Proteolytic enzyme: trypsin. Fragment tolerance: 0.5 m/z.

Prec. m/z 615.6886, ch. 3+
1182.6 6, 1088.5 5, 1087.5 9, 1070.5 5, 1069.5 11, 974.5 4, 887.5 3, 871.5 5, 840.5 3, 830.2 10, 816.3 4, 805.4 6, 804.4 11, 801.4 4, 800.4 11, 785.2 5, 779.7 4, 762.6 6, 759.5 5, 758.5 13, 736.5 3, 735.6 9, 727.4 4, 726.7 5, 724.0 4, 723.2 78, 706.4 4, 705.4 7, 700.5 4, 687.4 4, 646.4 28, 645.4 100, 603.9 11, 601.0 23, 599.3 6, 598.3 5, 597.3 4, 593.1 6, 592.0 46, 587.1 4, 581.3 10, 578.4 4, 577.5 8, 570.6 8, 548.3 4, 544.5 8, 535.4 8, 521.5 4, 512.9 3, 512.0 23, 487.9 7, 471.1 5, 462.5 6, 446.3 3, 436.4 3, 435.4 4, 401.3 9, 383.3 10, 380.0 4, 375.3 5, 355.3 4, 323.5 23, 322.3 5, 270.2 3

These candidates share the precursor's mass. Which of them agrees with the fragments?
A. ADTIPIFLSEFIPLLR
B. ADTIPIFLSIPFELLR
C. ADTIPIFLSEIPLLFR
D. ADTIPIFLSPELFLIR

ADTIPIFLSEIPLLFR (C).

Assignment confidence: 99%
Peak annotations:
| m/z | ion |
|---|---|
| 322.3 | y2 +FR |
| 435.4 | y3 +L |
| 548.3 | y4 +L |
| 645.4 | y5 +P |
| 323.5 | y5^2 |
| 974.5 | y8 +SEI |
| 487.9 | y8^2 |
| 723.2 | y12^2 |
| 779.7 | y13^2 +I |
| 830.2 | y14^2 +T |
| 401.3 | b4 |
| 871.5 | b8 |
| 601.0 | b11^2 +SEI |
| 762.6 | b14^2 +PLL |
| 383.3 | b4-H2O |
| 592.0 | b11-H2O^2 |
| 535.4 | b10-H2O^2 or y9-H2O^2 |
| 758.5 | y6 or b7 |
| 1087.5 | b10 or y9 |
| 646.4 | y5 13C |